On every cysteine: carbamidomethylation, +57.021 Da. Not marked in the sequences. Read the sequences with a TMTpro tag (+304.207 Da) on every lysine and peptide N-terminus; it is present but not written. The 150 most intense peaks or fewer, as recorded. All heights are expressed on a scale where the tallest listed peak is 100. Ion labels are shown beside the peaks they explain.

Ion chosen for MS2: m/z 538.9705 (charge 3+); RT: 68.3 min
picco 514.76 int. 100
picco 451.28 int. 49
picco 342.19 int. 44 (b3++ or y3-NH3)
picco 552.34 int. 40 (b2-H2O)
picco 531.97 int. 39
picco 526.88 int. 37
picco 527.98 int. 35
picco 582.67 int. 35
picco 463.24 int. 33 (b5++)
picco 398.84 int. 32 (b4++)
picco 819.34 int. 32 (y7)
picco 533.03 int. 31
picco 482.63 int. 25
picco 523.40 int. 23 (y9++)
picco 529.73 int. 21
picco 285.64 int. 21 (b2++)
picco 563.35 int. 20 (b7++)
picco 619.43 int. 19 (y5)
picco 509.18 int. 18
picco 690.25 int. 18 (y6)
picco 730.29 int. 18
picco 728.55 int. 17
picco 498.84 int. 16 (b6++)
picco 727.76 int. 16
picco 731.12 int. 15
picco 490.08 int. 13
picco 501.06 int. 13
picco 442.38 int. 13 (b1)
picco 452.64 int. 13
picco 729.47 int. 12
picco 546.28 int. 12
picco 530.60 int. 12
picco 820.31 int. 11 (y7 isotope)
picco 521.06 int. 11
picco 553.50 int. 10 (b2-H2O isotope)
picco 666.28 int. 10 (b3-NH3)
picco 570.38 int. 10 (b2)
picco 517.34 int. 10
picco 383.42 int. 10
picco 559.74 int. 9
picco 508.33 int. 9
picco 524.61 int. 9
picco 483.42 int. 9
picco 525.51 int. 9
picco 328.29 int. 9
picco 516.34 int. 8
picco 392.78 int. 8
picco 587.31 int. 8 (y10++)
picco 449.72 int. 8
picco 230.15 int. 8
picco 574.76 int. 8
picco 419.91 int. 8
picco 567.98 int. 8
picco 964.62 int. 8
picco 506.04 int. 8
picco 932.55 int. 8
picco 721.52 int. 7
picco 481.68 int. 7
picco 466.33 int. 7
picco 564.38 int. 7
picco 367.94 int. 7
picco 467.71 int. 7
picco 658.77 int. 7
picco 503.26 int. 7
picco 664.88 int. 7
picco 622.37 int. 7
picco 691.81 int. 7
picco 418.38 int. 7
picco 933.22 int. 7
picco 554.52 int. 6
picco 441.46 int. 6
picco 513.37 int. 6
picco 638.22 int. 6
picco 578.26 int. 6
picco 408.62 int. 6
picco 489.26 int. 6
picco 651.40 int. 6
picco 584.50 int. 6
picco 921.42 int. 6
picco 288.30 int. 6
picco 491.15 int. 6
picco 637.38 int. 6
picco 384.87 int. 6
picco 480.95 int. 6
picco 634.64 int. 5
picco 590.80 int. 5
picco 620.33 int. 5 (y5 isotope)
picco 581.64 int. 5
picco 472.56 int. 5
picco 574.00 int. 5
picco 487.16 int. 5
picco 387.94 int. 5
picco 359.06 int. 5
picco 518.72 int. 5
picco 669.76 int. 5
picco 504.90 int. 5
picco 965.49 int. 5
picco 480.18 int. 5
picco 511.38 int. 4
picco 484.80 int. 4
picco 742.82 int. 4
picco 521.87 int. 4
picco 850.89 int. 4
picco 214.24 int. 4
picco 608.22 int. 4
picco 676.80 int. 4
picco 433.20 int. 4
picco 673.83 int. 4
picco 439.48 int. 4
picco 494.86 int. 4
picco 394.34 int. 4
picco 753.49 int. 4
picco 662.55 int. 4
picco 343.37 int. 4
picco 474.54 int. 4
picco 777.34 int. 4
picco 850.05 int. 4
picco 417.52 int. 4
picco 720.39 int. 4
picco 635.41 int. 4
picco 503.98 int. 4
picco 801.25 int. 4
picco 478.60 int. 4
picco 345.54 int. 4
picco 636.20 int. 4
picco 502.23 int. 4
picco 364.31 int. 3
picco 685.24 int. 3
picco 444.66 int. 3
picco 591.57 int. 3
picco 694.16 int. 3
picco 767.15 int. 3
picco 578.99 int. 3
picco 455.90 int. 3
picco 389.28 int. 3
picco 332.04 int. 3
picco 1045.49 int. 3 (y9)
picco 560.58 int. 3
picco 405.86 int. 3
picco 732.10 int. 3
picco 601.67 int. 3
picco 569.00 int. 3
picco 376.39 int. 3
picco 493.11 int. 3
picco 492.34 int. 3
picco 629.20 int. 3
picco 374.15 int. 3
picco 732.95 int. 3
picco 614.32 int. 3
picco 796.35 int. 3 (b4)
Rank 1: HQLLEAEMLAR - secure, 99%
Backbone bonds with an ion: 6 of 10; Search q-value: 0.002; From protein: Spectrin alpha chain, erythrocytic 1 (Spta1, P08032); Position in protein: 1647-1657; Observed mass: 1613.890 Da; Order not shown by the fragments: M8-R11

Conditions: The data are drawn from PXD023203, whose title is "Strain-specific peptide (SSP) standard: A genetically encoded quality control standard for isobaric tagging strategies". Origin (species): Mus musculus. Sample details: material: liver; mixed channels: liver from 8 mouse strains (129S1/SvImJ, A/J, C57BL/6J, CAST/EiJ, NOD/ShiLtJ, NZO/HlLtJ, PWK/PhJ, WSB/EiJ). enzyme=trypsin. Recorded with CID fragmentation (instrument: Orbitrap Eclipse). Fragment m/z values are accurate only to about 0.5.